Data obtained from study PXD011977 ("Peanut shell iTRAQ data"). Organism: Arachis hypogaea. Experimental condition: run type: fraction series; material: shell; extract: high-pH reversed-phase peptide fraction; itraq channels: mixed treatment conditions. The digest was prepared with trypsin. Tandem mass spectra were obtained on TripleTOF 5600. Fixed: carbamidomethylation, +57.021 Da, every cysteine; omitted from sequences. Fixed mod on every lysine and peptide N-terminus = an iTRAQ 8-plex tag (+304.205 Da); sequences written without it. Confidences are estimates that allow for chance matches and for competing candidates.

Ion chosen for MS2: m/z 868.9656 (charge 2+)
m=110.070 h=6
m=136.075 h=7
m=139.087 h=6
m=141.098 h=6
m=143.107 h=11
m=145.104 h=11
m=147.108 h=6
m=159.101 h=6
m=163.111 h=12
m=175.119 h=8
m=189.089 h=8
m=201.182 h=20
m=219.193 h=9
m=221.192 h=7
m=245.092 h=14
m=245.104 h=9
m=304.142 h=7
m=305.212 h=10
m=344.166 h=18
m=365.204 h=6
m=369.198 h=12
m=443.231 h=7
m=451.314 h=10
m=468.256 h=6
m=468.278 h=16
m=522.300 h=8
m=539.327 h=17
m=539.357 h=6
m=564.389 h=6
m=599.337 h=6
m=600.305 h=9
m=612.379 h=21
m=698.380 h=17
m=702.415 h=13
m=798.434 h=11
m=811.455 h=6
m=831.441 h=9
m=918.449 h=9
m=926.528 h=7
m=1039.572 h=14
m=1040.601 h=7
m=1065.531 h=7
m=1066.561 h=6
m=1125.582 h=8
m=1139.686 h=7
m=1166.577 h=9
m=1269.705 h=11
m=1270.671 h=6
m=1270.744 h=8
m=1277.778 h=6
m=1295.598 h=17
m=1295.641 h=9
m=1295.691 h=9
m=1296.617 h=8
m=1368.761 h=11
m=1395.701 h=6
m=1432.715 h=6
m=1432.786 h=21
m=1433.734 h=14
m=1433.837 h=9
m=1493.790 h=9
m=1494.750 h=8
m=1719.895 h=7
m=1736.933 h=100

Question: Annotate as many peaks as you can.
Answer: 175.119 is y1 +R, 612.379 is y6, 798.434 is y8 +GE, 1039.572 is y10 +IQ, 1269.705 is y12 +MV, 468.278 is b1 +Y, 698.380 is b3 +MV, 811.455 is b4 +I, 1125.582 is b7 +QGE, 1432.715 is b11-NH3, 136.075 is Imm-Y, 305.212 is tag ion

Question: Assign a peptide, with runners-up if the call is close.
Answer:
  YMVIQGEPGAVIR (firm)